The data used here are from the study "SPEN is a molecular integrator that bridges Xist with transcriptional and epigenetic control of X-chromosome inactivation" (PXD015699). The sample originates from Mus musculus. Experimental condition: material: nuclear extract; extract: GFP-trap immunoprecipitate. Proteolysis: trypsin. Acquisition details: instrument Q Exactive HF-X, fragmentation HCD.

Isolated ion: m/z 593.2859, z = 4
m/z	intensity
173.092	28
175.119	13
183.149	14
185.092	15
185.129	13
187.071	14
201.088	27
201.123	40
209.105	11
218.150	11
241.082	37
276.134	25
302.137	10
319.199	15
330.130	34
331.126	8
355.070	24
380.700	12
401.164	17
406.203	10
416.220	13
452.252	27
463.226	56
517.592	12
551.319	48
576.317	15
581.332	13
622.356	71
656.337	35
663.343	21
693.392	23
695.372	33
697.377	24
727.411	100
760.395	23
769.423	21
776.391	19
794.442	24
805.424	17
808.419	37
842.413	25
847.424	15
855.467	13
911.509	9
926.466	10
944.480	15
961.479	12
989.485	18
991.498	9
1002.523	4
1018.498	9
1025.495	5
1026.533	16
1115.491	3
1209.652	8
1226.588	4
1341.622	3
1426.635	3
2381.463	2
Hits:
- AEADKIYSFTDNAPSPSIGGSSR - 90%
Modified residues: none; Chemical formula: C101H156N28O38; Calculated monoisotopic mass: 2369.1135 Da; Precursor error: +0.4 ppm; Observed mass: 2369.114 Da; Residues the ladder does not order: A1-E2, A3-F9, T10-A13, G20-S22
Marked peaks: {"a2": 173.092, "y1": 175.119, "b2": 201.088, "int TDN": 331.126, "y8^2": 380.700, "y4": 406.203, "y5": 463.226, "y6": 576.317, "y7": 663.343, "y8": 760.395, "y9": 847.424, "y10-H2O": 926.466, "y10": 944.480, "b9": 1025.495, "y13-H2O": 1226.588, "b13": 1426.635}